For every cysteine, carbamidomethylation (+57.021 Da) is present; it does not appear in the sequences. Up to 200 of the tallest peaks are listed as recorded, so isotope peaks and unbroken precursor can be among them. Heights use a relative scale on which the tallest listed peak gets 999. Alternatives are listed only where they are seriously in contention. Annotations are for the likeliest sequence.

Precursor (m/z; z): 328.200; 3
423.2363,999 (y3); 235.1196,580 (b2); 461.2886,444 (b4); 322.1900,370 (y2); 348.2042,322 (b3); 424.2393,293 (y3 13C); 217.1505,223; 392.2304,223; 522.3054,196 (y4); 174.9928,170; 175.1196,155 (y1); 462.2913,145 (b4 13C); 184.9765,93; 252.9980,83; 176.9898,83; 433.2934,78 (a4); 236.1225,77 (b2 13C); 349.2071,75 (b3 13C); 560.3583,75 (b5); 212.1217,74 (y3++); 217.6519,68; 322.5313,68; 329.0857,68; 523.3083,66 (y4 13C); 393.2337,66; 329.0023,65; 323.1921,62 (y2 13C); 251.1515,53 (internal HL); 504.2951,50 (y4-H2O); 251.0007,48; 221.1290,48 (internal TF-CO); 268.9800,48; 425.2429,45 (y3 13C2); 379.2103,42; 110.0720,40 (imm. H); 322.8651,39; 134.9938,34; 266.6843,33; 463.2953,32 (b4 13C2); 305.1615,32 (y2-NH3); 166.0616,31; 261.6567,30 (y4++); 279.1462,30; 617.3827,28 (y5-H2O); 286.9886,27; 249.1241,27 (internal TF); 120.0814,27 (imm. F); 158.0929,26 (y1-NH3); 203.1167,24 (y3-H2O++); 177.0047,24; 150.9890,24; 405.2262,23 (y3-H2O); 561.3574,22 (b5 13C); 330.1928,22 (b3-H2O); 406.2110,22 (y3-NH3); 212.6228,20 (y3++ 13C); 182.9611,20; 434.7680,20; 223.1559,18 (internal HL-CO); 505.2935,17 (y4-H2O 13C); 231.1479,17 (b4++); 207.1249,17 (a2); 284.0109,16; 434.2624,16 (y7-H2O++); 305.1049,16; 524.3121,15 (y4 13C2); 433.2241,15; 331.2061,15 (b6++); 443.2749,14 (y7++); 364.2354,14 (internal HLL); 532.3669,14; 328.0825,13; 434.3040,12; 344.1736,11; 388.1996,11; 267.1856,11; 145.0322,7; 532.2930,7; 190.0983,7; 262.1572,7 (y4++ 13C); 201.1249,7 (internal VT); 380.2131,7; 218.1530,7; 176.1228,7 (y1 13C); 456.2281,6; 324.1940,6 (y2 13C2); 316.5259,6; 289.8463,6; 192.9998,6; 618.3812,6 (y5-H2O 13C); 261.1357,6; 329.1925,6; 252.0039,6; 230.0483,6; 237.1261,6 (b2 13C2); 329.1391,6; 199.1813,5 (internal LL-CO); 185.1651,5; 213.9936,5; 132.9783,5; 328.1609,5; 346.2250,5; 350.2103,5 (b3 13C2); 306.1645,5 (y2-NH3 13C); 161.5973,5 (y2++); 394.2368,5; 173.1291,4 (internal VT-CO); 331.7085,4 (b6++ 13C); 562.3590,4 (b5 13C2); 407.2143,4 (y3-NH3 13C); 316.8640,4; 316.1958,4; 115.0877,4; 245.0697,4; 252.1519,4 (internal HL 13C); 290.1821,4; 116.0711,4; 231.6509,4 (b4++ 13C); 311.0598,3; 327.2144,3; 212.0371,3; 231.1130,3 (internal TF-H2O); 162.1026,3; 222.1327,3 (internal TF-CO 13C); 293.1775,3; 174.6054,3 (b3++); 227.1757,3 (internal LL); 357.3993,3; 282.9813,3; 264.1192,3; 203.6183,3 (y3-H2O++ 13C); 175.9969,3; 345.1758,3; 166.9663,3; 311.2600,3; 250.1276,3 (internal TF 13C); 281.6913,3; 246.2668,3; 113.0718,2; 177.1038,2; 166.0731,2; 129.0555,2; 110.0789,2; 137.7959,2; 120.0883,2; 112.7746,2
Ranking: {"PHLLVTFR": "99%"}
PTMs: none
Monoisotopic mass: 981.5760 Da
Intensity explained: 71%
From protein: Zinc finger protein 571 (ZNF571, Q7Z3V5)
Protein positions: 2-9
Precursor neutral mass: 981.578 Da

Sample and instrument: Organism of origin: Homo sapiens. The protein sample was treated with trypsin for digestion. Fragmentation technique: HCD.